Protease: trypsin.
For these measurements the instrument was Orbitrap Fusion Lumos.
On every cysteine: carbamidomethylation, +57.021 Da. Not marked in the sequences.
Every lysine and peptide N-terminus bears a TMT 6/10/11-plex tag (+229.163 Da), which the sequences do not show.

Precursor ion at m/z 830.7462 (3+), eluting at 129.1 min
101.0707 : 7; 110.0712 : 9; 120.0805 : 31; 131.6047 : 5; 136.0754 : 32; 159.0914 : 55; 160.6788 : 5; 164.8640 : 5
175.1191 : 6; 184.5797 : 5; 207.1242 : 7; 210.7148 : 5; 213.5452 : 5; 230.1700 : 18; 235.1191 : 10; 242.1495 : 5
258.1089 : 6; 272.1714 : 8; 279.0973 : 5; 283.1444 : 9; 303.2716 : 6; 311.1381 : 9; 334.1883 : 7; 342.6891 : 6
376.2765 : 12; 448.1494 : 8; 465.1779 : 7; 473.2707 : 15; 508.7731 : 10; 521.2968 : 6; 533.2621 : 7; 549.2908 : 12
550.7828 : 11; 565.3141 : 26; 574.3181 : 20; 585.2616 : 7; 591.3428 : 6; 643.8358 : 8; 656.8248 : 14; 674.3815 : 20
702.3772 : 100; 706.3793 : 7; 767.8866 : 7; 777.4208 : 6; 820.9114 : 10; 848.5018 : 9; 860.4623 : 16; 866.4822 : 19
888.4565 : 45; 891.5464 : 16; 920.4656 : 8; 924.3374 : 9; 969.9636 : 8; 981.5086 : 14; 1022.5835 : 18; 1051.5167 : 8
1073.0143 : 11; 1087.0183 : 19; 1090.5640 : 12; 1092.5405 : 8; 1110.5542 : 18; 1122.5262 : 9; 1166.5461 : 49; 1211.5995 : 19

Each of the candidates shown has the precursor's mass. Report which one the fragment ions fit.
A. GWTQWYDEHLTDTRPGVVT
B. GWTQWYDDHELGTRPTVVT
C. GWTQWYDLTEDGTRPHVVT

The answer is GWTQWYDLTEDGTRPHVVT, option C.

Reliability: 99%
Labelled peaks:
866.48 y8
981.51 y9
1110.55 y10
1211.60 y11
473.27 b2
574.32 b3
702.38 b4
888.46 b5
1051.52 b6
1166.55 b7
969.96 b14++
1087.02 b16++
1092.54 y10-H2O
674.38 a4
860.46 a5
207.12 internal-PH-CO
235.12 internal-PH
279.10 internal-YD
334.19 internal-PHV
465.18 internal-WYD
101.07 immonium Q
110.07 immonium H
136.08 immonium Y
159.09 immonium W
230.17 whole tag